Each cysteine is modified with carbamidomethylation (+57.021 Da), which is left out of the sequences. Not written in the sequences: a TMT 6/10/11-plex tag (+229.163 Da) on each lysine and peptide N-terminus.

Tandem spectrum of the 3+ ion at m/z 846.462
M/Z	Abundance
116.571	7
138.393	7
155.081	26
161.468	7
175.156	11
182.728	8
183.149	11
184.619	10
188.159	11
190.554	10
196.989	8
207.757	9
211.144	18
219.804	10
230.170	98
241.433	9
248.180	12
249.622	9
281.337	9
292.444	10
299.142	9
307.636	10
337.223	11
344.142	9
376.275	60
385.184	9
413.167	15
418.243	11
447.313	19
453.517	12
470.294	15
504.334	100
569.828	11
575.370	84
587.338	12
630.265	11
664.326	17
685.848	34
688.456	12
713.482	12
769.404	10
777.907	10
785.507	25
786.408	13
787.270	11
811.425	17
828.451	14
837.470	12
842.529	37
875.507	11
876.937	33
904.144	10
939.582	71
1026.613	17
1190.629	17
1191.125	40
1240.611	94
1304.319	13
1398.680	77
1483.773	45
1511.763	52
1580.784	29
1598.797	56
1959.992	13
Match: AENQRPAEDSALSPGPLAGAK
Match probability: 99%
Chemical formula: C103[13C]8H183N29[15N]2O36
Calculated mass: 2536.3651 Da
Explained intensity: 69%
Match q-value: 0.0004
Source protein: Leucine-rich repeat flightless-interacting protein 1 (Lrrfip1, Q3UZ39)
Species: Mus musculus
Identified fragments:
155.081 PG internal
183.149 PL-CO internal
211.144 PL internal
230.170 cleaved tag
376.275 y1+
413.167 PAED internal
447.313 y2+
470.294 y8++
504.334 y3+
575.370 y4+
664.326 b10++
688.456 y5+
785.507 y6+
811.425 b5-NH3+
828.451 b5+
842.529 y7+
876.937 b15++
939.582 y8+
1026.613 y9+
1240.611 b9+
1398.680 b11+
1483.773 a12+
1511.763 b12+
1580.784 b13-H2O+
1598.797 b13+

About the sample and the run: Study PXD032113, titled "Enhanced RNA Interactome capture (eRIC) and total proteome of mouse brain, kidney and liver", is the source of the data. The sample material stems from Mus musculus. Organ cryosections UV-crosslinked (254 nm) or not, lysed, poly(A) RNPs captured on LNA2.T beads and RNase-eluted; SP3 digestion, TMT10plex labelling, high-pH fractionation; nano-LC C18 on Orbitrap Fusion Lumos, positive DDA. The protein sample was treated with trypsin for digestion. Instrument of acquisition: Orbitrap Fusion Lumos.